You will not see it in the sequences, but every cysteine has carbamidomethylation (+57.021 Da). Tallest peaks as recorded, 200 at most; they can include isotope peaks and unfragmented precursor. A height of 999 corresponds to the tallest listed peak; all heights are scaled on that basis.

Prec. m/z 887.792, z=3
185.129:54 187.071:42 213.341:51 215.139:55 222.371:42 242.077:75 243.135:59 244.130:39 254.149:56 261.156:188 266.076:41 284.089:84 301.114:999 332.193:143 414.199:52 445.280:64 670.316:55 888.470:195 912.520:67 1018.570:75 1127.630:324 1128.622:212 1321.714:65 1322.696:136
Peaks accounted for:
- 261.156: y2 +NK
- 332.193: y3 +A
- 445.280: y4 +L
- 1127.630: y11
- 1321.714: y13 +GH
- 301.114: b3 +NGE
- 414.199: b4 +I
- 244.130: y2-NH3
- 284.089: b3-NH3
- 185.129: int(LA)
- 187.071: int(GE)
- 215.139: int(EI-CO)
- 243.135: int(EI)
Ranked matches:
1. NGEIEETGVAAGVLGHPATGVAWLANK (good)
Modified residues: none; Calculated mass: 2660.3558 Da; Backbone bonds with an ion: 7 of 26; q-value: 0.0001; Observed mass: 2660.354 Da; Stretches of unproven order: N1-E3, E5-L14, G15-H16, P17-W23, N26-K27

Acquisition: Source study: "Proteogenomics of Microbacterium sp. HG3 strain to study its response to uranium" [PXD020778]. The sample under study is from Microbacterium sp. Peptides were produced with trypsin as the protease. The instrument was Q Exactive HF.